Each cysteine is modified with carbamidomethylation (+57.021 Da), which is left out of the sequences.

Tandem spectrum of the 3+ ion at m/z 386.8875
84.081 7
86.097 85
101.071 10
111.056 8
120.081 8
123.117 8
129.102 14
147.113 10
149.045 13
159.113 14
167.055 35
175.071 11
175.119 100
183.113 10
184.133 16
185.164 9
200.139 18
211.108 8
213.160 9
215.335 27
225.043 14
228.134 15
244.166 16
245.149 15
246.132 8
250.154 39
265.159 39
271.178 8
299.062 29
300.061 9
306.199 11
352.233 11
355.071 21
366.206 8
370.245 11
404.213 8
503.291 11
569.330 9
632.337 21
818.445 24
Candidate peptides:
  LNISVEEAKR (almost certain, 99%)
Modifications: none | Chemical formula: C49H87N15O17 | Error: +0.2 ppm | Matched intensity: 37% | Protein: Origin recognition complex subunit 1 (ORC1, P54784) | Residues: 894-903 | Residues whose order the peaks leave open: L1-N2, I3-S4, E7-K9
What each peak is: 175.119 [y1] | 86.097 [imm(L/I)] | 632.337 [y5] | 200.139 [a2] | 228.134 [b2] | 503.291 [y4] | 211.108 [b2-NH3] | 366.206 [y6(2+)] | 84.081 [imm(K-NH3)]

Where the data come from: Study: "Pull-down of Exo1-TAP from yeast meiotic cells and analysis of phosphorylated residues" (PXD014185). Species sampled: Saccharomyces cerevisiae. Study of how the Cdc5 kinase phosphorylates the nuclease Exo1 during meiotic recombination in budding yeast. TAP-tagged Exo1 was pulled down from synchronous ndt80-deleted meiotic cells after induction of CDC5, and the gel band was analysed to map phosphorylated residues. The sample: strain: VBD2070; material: meiotic cells; genotype: ndt80 deletion, Exo1-TAP, inducible CDC5; treatment: CDC5 induction; time: 8 h 15 min in meiosis (1 h 15 min after CDC5 induction); medium: sporulation medium; extract: Exo1-TAP pull-down, excised gel band. The digestion used trypsin. Tandem mass spectra were obtained on Q Exactive HF-X by means of HCD fragmentation.